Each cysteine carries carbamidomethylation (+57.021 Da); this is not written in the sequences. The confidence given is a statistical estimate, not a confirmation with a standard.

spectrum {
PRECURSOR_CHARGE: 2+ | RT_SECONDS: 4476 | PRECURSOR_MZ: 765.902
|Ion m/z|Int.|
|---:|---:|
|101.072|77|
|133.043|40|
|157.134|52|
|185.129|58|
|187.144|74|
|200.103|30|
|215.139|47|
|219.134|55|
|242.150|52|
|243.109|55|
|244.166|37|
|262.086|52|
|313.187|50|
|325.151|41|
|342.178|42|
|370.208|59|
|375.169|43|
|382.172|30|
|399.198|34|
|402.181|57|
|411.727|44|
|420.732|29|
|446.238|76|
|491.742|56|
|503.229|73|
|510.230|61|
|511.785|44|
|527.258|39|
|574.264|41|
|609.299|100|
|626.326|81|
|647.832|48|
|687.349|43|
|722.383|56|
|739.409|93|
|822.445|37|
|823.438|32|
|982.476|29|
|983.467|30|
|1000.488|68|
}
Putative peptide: QNVGQVITCLQALS (99%)
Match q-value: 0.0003 | Observed mass: 1529.789 Da | Order not fixed by the main ion series: Q1-N2, T8-C9, L10-A12, L13-S14
Assignments:
| m/z | ion |
|---|---|
| 219.134 | y2 |
| 243.109 | b2 |
| 342.178 | b3 |
| 399.198 | b4 |
| 527.258 | b5 |
| 626.326 | b6 |
| 739.409 | b7 |
| 1000.488 | b9 |
| 325.151 | b3-NH3 |
| 382.172 | b4-NH3 |
| 510.230 | b5-NH3 |
| 609.299 | b6-NH3 |
| 722.383 | b7-NH3 |
| 822.445 | b8-H2O |
| 823.438 | b8-NH3 |
| 982.476 | b9-H2O |
| 983.467 | b9-NH3 |
| 101.072 | a1 |
| 157.134 | internal AL-CO |
| 185.129 | internal AL |
| 187.144 | internal IT-CO |
| 200.103 | internal QA |
| 215.139 | internal IT |
| 242.150 | internal LQ |
| 262.086 | internal TC |
| 313.187 | internal LQA |
| 375.169 | internal ITC |
| 402.181 | internal CLQ |
| 503.229 | internal TCLQ |
| 133.043 | imm C(cam) |

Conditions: The specimen is from Actinia fragacea. The digesting enzyme was trypsin. The spectra come from Q Exactive HF, and fragmentation was by HCD.